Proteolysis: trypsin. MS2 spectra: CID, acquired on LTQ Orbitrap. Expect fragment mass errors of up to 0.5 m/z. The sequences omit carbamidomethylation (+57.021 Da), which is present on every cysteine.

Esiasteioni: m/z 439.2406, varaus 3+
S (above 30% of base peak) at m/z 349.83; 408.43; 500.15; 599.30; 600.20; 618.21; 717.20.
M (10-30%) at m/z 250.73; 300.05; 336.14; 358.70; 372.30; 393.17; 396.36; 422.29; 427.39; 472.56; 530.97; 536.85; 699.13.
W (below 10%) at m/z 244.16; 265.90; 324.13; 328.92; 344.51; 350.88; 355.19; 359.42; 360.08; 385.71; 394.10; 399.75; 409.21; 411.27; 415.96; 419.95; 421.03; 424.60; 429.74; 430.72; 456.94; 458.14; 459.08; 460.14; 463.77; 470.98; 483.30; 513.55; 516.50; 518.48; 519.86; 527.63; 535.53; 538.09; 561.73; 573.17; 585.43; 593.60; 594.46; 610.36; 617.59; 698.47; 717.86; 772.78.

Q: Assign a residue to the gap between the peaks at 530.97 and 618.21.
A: Gap: 87.24 | Match: serine (S) | Residue mass: 87.03

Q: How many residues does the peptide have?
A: 12 amino acid residues.

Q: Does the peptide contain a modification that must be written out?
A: No, there is none to report.

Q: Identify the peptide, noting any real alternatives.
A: KMEAASVVQQPK, 99%

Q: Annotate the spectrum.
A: y(2) = 244.16; y(3) = 372.30; y(4) = 500.15; y(4)^2+ = 250.73; y(5) = 599.30; y(5)^2+ = 300.05; y(6) = 698.47; y(6)^2+ = 349.83; y(7)^2+ = 393.17; b(5) = 530.97; b(6) = 618.21; b(7) = 717.20; b(8)^2+ = 408.43; b(9)^2+ = 472.56; b(10)^2+ = 536.85; y(5) 13C = 600.20

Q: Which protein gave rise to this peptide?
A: PTS system mannose-specific EIIAB component (C8U37_10881, A0A2T5IL11), residues 137 to 148.

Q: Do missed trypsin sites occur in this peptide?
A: 1, C-terminal to K1.

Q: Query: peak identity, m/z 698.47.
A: m/z 698.47 = y(6); the last 6 residues (VVQQPK), charge 1+.

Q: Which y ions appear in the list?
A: y2, y3, y4, y5, y6 and y7.